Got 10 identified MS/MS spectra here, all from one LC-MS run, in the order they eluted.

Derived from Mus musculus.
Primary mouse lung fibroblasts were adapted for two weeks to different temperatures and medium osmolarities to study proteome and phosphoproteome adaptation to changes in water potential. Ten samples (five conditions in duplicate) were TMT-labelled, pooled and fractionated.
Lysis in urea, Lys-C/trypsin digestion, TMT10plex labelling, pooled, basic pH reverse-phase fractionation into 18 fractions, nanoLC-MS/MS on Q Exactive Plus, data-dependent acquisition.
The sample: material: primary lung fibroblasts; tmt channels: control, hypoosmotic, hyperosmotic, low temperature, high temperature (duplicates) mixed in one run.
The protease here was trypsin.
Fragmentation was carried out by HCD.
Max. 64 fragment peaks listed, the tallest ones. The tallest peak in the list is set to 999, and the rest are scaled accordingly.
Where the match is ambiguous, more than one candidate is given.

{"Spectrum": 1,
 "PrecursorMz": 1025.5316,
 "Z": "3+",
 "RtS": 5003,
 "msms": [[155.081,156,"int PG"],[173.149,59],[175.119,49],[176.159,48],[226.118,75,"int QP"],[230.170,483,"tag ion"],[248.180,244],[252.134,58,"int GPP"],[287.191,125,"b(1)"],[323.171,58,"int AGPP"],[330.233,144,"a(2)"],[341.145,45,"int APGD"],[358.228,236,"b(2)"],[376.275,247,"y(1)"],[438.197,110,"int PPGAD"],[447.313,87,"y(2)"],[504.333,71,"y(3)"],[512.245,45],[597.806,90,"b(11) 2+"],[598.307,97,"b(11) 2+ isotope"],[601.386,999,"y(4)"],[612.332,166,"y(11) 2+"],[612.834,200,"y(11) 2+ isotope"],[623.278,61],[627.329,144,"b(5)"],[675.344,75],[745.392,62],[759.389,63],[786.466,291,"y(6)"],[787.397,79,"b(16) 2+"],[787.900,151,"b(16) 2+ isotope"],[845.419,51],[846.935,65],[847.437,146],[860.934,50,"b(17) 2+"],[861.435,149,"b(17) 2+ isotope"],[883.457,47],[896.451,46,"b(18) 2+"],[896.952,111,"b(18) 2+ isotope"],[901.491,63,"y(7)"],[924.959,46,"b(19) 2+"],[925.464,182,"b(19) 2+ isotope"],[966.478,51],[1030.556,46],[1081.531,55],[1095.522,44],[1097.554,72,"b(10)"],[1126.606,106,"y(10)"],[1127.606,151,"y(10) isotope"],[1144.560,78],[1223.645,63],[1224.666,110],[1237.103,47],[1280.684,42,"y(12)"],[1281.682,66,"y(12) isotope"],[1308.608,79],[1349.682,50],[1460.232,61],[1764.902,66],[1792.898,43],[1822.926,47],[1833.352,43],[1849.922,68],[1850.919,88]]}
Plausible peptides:
1) [+229.1629]-GAPGDRGEAGPPGPAGFAGPPGADGQPGAK[+229.1629] via the M+3 peak | 99%
Modifications: a TMT 6/10/11-plex tag on the N-terminus and a TMT 6/10/11-plex tag on K30; Molecular formula: C128[13C]8H209N37[15N]2O42; Monoisotopic mass: 3070.5626 Da; Matched intensity: 72%

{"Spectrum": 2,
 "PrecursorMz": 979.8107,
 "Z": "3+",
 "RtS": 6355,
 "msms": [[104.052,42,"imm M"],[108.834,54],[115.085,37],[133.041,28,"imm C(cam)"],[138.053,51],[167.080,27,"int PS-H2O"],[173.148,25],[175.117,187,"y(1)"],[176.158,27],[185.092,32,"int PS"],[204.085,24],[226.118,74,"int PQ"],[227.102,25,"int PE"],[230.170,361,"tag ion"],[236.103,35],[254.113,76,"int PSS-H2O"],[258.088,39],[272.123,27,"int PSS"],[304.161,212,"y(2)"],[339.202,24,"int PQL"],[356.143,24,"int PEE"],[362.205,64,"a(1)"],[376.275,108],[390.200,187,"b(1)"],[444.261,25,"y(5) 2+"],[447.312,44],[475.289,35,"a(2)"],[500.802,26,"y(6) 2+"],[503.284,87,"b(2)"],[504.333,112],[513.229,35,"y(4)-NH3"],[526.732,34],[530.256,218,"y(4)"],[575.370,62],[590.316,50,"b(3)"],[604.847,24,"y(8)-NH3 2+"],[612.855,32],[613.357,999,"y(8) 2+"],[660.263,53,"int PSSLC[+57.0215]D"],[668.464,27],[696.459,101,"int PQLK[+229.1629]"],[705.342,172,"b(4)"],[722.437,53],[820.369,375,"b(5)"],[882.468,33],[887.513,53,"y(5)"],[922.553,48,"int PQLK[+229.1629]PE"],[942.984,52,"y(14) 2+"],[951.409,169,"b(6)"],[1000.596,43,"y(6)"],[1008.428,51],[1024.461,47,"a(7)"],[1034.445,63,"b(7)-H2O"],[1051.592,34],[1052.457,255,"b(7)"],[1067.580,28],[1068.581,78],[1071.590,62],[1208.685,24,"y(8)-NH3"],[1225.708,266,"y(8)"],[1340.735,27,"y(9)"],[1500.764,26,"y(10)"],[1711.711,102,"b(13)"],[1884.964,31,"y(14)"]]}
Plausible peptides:
1) [+229.1629]-C[+57.0215]LSDDMTPSSLC[+57.0215]DPQLK[+229.1629]PEER via the M+1 peak | 99%
Modifications: a TMT 6/10/11-plex tag on the N-terminus, carbamidomethylation on C1, carbamidomethylation on C12 and a TMT 6/10/11-plex tag on K17; Molecular formula: C116[13C]8H204N30[15N]2O43S3; Monoisotopic mass: 2935.4131 Da; Matched intensity: 82%

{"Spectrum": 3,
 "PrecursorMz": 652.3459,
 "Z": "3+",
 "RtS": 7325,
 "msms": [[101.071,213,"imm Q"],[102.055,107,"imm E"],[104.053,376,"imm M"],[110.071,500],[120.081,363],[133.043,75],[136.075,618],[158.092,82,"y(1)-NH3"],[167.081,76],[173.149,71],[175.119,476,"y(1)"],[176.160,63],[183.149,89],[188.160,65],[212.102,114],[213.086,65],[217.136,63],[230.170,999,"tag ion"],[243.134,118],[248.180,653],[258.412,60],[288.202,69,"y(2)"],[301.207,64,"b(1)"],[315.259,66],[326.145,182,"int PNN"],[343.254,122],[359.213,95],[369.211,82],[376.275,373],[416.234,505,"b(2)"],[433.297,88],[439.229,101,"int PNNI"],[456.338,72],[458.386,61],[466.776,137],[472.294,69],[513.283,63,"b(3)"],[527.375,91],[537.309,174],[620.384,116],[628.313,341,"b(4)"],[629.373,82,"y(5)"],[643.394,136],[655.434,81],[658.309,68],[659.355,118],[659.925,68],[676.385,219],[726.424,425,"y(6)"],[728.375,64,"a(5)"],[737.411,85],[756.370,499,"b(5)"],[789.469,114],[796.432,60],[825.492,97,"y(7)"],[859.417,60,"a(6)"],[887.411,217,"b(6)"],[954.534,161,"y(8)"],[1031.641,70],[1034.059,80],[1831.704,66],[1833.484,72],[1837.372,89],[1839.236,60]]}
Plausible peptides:
1) [+229.1629]-ADPDQMIEVPNNIIR via the M+1 peak | 99%
Modifications: a TMT 6/10/11-plex tag on the N-terminus; Molecular formula: C81[13C]4H141N22[15N]O27S; Monoisotopic mass: 1953.0193 Da; Matched intensity: 47%

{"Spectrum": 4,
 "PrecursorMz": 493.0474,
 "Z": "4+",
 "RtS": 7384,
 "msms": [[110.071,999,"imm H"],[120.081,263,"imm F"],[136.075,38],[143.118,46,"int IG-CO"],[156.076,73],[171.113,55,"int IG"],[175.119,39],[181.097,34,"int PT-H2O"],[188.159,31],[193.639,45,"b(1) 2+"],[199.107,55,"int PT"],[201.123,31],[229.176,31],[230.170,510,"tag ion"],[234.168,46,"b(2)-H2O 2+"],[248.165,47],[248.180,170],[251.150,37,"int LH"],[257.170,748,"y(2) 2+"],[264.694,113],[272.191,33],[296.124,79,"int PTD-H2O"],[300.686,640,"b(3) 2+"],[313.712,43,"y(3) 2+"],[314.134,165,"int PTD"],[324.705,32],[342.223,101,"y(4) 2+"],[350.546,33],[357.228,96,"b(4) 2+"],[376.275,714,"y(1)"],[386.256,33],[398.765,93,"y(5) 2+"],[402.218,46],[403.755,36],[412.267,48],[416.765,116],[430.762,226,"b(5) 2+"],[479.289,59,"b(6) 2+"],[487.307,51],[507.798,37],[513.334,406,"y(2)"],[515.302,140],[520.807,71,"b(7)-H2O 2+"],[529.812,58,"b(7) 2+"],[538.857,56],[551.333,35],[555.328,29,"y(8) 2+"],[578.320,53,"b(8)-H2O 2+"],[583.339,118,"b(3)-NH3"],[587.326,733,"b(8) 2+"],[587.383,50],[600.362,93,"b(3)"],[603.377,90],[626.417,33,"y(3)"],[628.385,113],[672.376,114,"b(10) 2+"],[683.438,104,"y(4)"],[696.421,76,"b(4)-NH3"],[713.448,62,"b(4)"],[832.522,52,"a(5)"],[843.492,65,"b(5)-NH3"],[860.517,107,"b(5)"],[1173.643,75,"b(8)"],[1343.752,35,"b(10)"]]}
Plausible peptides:
1) [+229.1629]-RVDLFPTDIGLHK[+229.1629] | 99%
Modifications: a TMT 6/10/11-plex tag on the N-terminus and a TMT 6/10/11-plex tag on K13; Molecular formula: C85[13C]8H151N21[15N]2O23; Monoisotopic mass: 1968.1562 Da; Matched intensity: 83%

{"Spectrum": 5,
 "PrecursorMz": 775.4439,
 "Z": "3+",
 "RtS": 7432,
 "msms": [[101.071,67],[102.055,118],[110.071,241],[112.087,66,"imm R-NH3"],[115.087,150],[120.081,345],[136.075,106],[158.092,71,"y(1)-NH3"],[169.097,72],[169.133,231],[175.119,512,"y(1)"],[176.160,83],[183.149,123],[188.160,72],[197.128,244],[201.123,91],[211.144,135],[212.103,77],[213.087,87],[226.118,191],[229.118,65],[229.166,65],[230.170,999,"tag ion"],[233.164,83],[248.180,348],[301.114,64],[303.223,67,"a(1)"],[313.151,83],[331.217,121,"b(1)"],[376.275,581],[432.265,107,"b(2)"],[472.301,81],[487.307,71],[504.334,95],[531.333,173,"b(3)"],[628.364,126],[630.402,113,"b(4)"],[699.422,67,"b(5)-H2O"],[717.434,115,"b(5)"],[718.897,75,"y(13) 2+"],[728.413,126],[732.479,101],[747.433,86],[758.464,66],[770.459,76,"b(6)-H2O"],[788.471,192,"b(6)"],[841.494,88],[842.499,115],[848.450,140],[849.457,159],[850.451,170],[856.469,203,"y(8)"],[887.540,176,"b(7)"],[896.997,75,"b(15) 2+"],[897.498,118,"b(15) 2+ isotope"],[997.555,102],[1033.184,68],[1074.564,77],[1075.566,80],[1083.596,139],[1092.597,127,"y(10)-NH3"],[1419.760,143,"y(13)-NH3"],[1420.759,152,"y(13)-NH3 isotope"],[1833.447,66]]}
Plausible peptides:
1) [+229.1629]-TTVVSAVPVMPRPPMASVVR via the M+1 peak | 99%
Modifications: a TMT 6/10/11-plex tag on the N-terminus; Molecular formula: C100[13C]4H180N27[15N]O27S2; Monoisotopic mass: 2322.3119 Da; Matched intensity: 40%

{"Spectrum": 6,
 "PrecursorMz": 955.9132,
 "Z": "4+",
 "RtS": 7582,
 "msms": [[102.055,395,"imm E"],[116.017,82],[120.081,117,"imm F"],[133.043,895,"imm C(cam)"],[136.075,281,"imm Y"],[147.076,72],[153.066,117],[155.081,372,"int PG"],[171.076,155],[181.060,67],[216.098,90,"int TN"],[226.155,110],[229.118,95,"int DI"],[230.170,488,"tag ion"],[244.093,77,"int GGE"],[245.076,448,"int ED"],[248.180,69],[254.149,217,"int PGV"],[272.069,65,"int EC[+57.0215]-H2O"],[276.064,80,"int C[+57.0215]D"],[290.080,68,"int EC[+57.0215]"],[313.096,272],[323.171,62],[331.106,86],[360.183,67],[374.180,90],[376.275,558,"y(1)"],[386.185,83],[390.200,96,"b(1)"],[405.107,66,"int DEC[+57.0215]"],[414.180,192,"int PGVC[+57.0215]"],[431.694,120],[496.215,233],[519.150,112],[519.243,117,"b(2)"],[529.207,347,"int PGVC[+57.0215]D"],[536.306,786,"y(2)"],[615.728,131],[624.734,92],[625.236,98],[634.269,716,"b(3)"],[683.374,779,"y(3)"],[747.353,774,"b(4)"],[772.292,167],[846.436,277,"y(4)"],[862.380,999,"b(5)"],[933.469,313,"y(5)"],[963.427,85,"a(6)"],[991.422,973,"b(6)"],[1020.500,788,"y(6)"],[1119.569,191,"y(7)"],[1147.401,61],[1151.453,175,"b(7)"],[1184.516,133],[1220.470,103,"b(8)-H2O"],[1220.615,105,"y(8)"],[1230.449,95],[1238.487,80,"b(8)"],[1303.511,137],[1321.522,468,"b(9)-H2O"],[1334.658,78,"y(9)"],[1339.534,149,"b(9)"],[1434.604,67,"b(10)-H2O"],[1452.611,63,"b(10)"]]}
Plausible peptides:
1) [+229.1629]-C[+57.0215]EDIDEC[+57.0215]STIPGVC[+57.0215]DGGEC[+57.0215]TNTVSSYFC[+57.0215]K[+229.1629] via the M+2 peak | 90%
2) [+229.1629]-C[+57.0215]EDIDEC[+57.0215]STIPGVC[+57.0215]DGGEC[+57.0215]TN[+0.9840]TVSSYFC[+57.0215]K[+229.1629] via the M+1 peak | 5%
The extra dalton could be deamidation or an isotope peak.
Modifications: a TMT 6/10/11-plex tag on the N-terminus, carbamidomethylation on C1, carbamidomethylation on C7, carbamidomethylation on C14, carbamidomethylation on C19, carbamidomethylation on C28 and a TMT 6/10/11-plex tag on K29; Molecular formula: C150[13C]8H246N38[15N]2O59S5; Monoisotopic mass: 3817.6291 Da; Matched intensity: 83%

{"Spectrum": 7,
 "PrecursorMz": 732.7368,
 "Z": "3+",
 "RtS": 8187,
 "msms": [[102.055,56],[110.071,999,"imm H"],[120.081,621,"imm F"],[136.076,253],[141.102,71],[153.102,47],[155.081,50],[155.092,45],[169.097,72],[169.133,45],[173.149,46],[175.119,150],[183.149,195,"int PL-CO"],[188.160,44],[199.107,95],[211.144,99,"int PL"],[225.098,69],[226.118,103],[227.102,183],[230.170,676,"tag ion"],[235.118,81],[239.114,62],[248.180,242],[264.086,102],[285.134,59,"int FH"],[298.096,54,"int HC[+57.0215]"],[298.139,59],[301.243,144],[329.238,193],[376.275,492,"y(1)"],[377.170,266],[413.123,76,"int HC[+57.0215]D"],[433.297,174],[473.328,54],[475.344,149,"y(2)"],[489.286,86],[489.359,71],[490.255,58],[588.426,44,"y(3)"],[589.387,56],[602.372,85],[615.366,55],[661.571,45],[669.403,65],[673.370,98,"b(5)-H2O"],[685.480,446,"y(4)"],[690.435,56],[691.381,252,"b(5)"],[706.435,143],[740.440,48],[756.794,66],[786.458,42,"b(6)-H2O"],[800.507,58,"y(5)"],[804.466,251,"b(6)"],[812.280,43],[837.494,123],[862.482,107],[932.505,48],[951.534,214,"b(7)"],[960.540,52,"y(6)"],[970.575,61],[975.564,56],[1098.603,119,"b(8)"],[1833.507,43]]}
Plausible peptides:
1) [+229.1629]-SVSSTIFFHC[+57.0215]DPLVK[+229.1629] via the M+1 peak | 98%
Modifications: a TMT 6/10/11-plex tag on the N-terminus, carbamidomethylation on C10 and a TMT 6/10/11-plex tag on K15; Molecular formula: C95[13C]8H161N21[15N]2O27S; Monoisotopic mass: 2194.1862 Da; Matched intensity: 55%

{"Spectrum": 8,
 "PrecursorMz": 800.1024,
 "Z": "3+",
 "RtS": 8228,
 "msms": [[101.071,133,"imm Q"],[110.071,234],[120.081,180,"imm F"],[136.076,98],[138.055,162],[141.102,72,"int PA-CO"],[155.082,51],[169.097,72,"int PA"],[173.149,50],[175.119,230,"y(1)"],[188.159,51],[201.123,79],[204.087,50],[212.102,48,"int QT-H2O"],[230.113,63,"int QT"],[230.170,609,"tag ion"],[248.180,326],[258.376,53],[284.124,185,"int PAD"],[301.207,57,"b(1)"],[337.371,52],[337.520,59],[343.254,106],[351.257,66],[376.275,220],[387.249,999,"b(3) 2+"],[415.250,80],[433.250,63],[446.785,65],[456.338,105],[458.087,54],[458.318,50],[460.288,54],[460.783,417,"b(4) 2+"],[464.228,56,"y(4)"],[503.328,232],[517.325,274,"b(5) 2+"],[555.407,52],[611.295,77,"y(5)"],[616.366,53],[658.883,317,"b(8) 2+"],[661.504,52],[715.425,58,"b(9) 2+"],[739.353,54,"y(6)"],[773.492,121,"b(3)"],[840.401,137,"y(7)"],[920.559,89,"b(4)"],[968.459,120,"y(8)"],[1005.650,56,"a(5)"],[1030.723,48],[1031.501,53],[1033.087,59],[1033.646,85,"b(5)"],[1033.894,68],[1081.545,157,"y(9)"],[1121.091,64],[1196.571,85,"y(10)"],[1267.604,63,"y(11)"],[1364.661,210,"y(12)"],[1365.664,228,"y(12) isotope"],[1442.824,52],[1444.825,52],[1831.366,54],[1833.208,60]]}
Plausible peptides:
1) [+229.1629]-AK[+229.1629]DFLPADIQTQFAMSR via the M+1 peak | 99%
Modifications: a TMT 6/10/11-plex tag on the N-terminus and a TMT 6/10/11-plex tag on K2; Molecular formula: C102[13C]8H175N25[15N]2O30S; Monoisotopic mass: 2396.2928 Da; Matched intensity: 63%

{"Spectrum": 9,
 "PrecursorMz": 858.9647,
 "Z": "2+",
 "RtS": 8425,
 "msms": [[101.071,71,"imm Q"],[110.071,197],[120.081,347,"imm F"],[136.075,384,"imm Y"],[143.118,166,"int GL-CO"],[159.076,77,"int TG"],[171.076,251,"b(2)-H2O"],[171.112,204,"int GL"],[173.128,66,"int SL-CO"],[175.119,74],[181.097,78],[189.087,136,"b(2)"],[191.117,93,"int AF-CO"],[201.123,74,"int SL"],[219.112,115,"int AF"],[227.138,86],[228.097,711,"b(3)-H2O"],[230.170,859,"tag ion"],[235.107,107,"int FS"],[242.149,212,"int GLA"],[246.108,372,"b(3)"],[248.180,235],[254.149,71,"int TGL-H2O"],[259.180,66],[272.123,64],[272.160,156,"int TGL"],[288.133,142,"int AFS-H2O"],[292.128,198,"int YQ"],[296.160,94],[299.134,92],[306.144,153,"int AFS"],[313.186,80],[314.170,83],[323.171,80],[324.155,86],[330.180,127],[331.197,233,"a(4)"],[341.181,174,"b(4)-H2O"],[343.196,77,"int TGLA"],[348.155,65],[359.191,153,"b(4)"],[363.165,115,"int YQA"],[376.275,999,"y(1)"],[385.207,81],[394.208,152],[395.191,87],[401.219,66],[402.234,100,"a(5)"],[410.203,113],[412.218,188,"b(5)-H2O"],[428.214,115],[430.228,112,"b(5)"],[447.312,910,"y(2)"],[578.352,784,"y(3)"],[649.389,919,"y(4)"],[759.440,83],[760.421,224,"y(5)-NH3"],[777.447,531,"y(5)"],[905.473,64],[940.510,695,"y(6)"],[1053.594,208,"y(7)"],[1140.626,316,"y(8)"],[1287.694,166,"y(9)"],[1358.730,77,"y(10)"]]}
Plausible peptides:
1) STGLAFSLYQAMAK[+229.1629] | 99%
Modifications: a TMT 6/10/11-plex tag on K14; Molecular formula: C75[13C]4H126N17[15N]O22S; Monoisotopic mass: 1715.9119 Da; Matched intensity: 84%

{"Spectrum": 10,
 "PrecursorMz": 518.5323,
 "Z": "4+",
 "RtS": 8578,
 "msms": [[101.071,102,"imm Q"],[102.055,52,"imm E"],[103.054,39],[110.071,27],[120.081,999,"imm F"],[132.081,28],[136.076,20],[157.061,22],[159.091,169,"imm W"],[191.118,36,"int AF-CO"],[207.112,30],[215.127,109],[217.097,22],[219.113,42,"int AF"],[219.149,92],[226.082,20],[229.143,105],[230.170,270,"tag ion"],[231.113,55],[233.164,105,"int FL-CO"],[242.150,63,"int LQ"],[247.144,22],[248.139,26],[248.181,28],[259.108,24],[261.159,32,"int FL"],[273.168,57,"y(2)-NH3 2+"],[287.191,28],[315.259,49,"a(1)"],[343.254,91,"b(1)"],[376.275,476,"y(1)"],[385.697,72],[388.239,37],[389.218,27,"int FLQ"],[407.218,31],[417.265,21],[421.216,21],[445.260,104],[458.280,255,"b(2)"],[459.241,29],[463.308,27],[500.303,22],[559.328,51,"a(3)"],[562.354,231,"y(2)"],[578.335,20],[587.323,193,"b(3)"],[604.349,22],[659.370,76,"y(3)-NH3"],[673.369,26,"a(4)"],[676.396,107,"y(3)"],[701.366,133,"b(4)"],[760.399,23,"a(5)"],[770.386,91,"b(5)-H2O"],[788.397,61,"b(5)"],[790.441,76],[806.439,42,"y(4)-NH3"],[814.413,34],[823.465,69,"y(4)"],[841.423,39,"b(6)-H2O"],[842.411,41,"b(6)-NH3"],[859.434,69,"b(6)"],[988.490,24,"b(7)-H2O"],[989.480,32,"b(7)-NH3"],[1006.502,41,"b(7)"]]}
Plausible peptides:
1) [+229.1629]-LDENSAFLQFNWK[+229.1629] via the M+1 peak | 99%
Modifications: a TMT 6/10/11-plex tag on the N-terminus and a TMT 6/10/11-plex tag on K13; Molecular formula: C91[13C]8H146N20[15N]2O26; Monoisotopic mass: 2069.0988 Da; Matched intensity: 77%